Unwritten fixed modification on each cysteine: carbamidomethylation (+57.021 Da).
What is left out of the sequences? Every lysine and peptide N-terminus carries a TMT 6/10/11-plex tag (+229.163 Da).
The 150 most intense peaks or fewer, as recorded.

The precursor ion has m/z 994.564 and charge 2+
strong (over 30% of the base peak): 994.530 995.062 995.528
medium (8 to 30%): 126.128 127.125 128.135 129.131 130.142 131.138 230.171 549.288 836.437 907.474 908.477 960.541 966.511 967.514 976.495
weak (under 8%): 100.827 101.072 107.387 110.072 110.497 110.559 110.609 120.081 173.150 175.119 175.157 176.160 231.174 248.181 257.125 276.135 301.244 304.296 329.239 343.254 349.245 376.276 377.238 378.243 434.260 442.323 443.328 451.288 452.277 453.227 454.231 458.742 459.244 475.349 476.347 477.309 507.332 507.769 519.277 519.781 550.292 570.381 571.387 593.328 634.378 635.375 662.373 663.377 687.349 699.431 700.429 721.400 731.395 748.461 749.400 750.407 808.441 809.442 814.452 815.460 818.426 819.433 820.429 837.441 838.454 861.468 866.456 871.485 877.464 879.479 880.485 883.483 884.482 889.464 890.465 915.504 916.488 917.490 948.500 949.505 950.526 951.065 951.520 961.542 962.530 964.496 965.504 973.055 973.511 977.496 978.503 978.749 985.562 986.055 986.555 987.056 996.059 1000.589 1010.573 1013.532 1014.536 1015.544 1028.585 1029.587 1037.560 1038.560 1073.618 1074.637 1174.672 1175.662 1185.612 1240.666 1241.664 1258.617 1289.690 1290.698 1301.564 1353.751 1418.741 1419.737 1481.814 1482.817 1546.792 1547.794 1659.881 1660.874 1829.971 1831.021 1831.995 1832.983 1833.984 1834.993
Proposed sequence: VLQEDTLPDLQMK, probability 0.99
Chemical formula: C82[13C]8H152N18[15N]2O27S
Calculated monoisotopic mass: 1987.1066 Da
Observed mass: 1987.113 Da
Residues whose order the peaks leave open: P8-D9
Peak identities: 376.276 y1, 635.375 y3, 748.461 y4, 960.541 y6, 1073.618 y7, 1174.672 y8, 1289.690 y9, 1418.741 y10, 1546.792 y11, 1659.881 y12, 329.239 b1, 442.323 b2, 570.381 b3, 699.431 b4, 814.452 b5, 915.504 b6, 1028.585 b7, 1240.666 b9, 1353.751 b10, 1481.814 b11, 1010.573 b7-H2O, 301.244 a1, 1000.589 a7, 985.562 prec-H2O++, 454.231 internal PDLQ, 101.072 imm. Q, 230.171 cleaved tag, 126.128 reporter, 127.125 reporter, 128.135 reporter, 129.131 reporter, 130.142 reporter, 131.138 reporter, 231.174 cleaved tag M+1, 443.328 b2 M+1, 571.387 b3 M+1, 700.429 b4 M+1, 815.460 b5 M+1, 961.542 y6 M+1, 1029.587 b7 M+1, 1241.664 b9 M+1, 1290.698 y9 M+1, 1419.737 y10 M+1, 1482.817 b11 M+1, 1547.794 y11 M+1, 1660.874 y12 M+1

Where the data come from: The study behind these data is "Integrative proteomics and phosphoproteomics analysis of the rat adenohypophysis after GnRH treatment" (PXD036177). Material from Rattus norvegicus was analysed. Proteins were subjected to digestion with trypsin. MS2 spectra: HCD, acquired on Q Exactive HF.